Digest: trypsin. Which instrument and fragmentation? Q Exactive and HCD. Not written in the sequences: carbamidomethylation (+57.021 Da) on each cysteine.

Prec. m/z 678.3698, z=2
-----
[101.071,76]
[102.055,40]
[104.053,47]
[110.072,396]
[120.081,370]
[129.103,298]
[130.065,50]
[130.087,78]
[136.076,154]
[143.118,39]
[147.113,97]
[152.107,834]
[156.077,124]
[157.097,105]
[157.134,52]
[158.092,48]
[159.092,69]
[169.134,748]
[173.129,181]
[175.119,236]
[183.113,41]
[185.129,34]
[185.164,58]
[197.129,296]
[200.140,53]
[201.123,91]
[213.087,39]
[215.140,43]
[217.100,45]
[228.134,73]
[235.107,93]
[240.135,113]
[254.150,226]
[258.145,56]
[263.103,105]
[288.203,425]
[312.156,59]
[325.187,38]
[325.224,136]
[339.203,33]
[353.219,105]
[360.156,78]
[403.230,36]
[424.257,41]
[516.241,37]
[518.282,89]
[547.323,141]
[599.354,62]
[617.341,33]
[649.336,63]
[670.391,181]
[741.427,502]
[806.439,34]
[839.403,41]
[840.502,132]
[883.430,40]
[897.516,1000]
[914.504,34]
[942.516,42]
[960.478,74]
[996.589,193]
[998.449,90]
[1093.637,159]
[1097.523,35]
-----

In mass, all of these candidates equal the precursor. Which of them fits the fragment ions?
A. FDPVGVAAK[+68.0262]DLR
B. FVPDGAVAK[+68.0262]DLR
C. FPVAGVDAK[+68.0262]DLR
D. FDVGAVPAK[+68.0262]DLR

A
Match counts for b and y ions: 14 for A, 8 for B, 5 for C and 8 for D.

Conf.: 99%
Ion assignments: 897.516 -> y8, 169.134 -> int. PV-CO, 741.427 -> y6, 288.203 -> y2, 120.081 -> Imm-F, 129.103 -> int. VG-CO, 197.129 -> int. PV, 175.119 -> y1, 254.150 -> int. PVG, 996.589 -> y9, 670.391 -> y5, 1093.637 -> y10, 547.323 -> y10(2+), 840.502 -> y7, 353.219 -> int. PVGV, 263.103 -> b2, 157.097 -> int. VG, 235.107 -> a2, 360.156 -> b3, 228.134 -> int. GVA, 599.354 -> y4, 312.156 -> int. K[+68.0262]D, 158.092 -> y1-NH3, 424.257 -> int. PVGVA, 213.087 -> int. DP, 516.241 -> b5, 403.230 -> y3, 339.203 -> int. AAK[+68.0262]